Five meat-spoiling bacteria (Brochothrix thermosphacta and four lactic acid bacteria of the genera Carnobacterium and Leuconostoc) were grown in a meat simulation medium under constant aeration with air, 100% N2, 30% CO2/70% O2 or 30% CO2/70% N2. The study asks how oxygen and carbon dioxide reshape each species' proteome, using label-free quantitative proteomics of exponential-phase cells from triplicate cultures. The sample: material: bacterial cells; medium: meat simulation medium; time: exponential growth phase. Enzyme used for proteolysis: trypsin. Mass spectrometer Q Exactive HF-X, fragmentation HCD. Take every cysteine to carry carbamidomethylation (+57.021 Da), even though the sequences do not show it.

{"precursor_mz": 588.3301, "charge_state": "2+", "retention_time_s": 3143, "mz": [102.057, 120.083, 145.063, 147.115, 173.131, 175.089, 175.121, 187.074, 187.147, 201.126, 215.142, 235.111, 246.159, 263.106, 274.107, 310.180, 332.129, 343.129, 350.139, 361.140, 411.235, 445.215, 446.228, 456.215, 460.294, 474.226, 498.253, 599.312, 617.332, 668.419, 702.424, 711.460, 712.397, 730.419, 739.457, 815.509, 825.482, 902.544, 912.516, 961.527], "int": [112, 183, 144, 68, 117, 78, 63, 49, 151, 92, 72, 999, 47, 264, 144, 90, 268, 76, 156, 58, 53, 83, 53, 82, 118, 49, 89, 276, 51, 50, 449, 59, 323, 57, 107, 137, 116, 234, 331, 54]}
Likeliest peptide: SGESLIETLAR (0.90)
Mods: none; Elemental formula: C49H86N14O19; Calculated mass: 1174.6194 Da; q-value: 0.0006; Measured neutral mass: 1174.646 Da; Stretches of unproven order: S1-G2, I6-E7, T8-L9
What each peak is: immonium E (102.057); b(2) (145.063); y(1) (175.121); y(2) (246.159); b(3) (274.107); b(4)-H2O (343.129); b(4) (361.140); a(5) (446.228); b(5)-H2O (456.215); y(4) (460.294); b(5) (474.226); y(6) (702.424); y(7) (815.509); y(8) (902.544)
Probable co-eluting peptide: DFSLITSTYK (2+), giving y(1) (147.115); b(2) (263.106); y(2) (310.180); b(3) (350.139); y(5) (599.312); y(6) (712.397); y(7) (825.482); y(8) (912.516)